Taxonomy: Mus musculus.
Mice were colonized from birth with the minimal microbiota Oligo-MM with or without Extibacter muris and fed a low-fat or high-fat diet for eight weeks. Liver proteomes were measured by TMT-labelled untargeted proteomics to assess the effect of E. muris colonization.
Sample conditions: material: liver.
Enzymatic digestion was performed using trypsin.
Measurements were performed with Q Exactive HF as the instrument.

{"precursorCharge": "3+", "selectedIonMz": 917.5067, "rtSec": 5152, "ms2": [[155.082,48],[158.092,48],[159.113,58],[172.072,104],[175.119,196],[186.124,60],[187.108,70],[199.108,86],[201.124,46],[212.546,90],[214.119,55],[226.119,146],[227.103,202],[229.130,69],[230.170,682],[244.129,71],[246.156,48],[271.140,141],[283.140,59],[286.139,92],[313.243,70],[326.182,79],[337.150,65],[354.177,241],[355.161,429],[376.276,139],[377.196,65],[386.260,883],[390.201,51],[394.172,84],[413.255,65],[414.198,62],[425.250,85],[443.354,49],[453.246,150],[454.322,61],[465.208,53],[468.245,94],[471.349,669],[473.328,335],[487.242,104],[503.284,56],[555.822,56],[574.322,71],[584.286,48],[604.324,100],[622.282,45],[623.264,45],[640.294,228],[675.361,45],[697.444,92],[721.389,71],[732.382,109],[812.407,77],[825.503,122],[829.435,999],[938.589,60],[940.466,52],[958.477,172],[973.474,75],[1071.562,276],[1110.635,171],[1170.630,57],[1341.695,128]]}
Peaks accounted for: internal PG at 155.082, y1-NH3 at 158.092, internal SV-CO at 159.113, internal GN at 172.072, y1 at 175.119, internal NV-CO at 186.124, internal SV at 187.108, internal PE-CO at 199.108, internal IS at 201.124, internal NV at 214.119, internal PGA at 226.119, internal PE at 227.103, y2-NH3 at 229.130, tag ion at 230.170, internal SVG at 244.129, y2 at 246.156, internal VGN at 271.140, internal PGAG at 283.140, internal LGD at 286.139, internal PEQ-H2O at 337.150, internal PGAGA at 354.177, internal PEQ at 355.161, y3 at 377.196, b5++ at 413.255, internal QLGD at 414.198, a2 at 443.354, internal PGAGAV at 453.246, b2-NH3 at 454.322, internal PEQL at 468.245, b2 at 471.349, b8++ at 555.822, y6 at 604.324, internal PEQLGD at 640.294, y7 at 675.361, b4 at 697.444, y8 at 732.382, y9-NH3 at 812.407, b5 at 825.503, y9 at 829.435, b6 at 938.589, y10-H2O at 940.466, y10 at 958.477, y11 at 1071.562, b8 at 1110.635, y12 at 1170.630, y14 at 1341.695
Sequences that fit:
  LK(+229.16)PEQLGDISVGNVLEPGAGAVMAR [high]
Modifications: a TMT 6/10/11-plex tag on K2
Chemical formula: C117[13C]4H205N32[15N]O37S
Monoisotopic mass: 2749.4999 Da
Bond coverage: 16 of 24
Source protein: 3-ketoacyl-CoA thiolase A, peroxisomal (Acaa1a, Q921H8)
Residues: 78-102
Neutral mass: 2749.498 Da
Order not fixed by the main ion series: L1-K2, P3-E4, G7-D8, I9-V11, G12-N13, G20-V22